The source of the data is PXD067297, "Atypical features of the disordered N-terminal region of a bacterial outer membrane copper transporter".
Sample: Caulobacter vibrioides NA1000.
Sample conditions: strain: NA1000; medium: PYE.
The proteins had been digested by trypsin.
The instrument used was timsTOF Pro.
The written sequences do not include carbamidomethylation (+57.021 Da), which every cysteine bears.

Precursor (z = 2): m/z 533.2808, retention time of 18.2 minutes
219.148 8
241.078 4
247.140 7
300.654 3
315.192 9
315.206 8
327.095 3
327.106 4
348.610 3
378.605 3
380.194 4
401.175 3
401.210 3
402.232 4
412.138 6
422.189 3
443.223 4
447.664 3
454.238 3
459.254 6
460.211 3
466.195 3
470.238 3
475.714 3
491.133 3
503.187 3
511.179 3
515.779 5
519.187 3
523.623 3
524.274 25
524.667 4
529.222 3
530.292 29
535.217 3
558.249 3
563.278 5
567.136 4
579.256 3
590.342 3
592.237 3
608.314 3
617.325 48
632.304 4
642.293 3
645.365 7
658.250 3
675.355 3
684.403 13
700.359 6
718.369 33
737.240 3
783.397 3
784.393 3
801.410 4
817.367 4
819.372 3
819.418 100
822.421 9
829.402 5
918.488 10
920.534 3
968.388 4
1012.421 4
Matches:
1. FVTTSAGSPAK (high)
Molecular formula: C47H76N12O16 | Precursor mass error: -3.0 ppm | Matched intensity: 61% | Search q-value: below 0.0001 | From protein: 2-nitropropane dioxygenase family protein (CCNA_01641, A0A0H3C7X3) | Position in protein: 90-100 | Precursor neutral mass: 1064.547 Da | Residues whose order the peaks leave open: P9-K11
Assignments:
m/z 219.148: a2
m/z 247.140: b2
m/z 300.654: y7-NH3²⁺
m/z 315.206: y3
m/z 401.210: y9-H2O²⁺
m/z 402.232: y4
m/z 459.254: y5
m/z 524.274: precursor-H2O²⁺
m/z 530.292: y6
m/z 617.325: y7
m/z 700.359: y8-H2O
m/z 718.369: y8
m/z 801.410: y9-H2O
m/z 819.418: y9
m/z 918.488: y10